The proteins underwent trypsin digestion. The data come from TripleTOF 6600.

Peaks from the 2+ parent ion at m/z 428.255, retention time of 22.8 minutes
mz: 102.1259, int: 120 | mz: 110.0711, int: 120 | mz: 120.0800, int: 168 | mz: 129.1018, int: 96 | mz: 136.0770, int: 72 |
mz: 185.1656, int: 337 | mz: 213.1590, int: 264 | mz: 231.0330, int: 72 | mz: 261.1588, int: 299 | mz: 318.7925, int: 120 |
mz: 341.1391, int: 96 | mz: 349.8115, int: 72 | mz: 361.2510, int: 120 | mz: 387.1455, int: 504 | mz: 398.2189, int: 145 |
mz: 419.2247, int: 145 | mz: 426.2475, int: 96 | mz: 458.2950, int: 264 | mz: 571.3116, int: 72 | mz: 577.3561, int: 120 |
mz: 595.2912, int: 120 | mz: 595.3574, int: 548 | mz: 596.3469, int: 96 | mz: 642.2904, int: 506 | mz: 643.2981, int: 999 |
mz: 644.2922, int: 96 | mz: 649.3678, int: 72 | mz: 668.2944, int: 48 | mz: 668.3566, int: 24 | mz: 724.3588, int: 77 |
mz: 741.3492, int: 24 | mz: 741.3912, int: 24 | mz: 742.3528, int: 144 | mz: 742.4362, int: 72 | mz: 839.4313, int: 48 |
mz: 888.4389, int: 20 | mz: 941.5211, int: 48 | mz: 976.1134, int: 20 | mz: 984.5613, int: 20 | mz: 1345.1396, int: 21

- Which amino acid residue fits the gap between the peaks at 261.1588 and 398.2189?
  The observed gap, 137.0601, agrees with the residue mass of histidine (H), 137.0589.

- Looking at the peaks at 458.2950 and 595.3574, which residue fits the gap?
  The gap equals 137.0624 and corresponds to histidine (H), which has a residue mass of 137.0589.

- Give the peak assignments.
  * 361.2510 = y(3)
* 458.2950 = y(4)
* 595.3574 = y(5)
* 742.4362 = y(6)
* 261.1588 = b(2)
* 398.2189 = b(3)
* 129.1018 = y(1)-H2O
* 577.3561 = y(5)-H2O
* 110.0711 = immonium H
* 120.0800 = immonium F

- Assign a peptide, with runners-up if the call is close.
  LFHPTLK
Confidence: 90%

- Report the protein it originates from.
  fructokinase (CEY00_Acc03525, A0A2R6RT38), residues 227 to 233.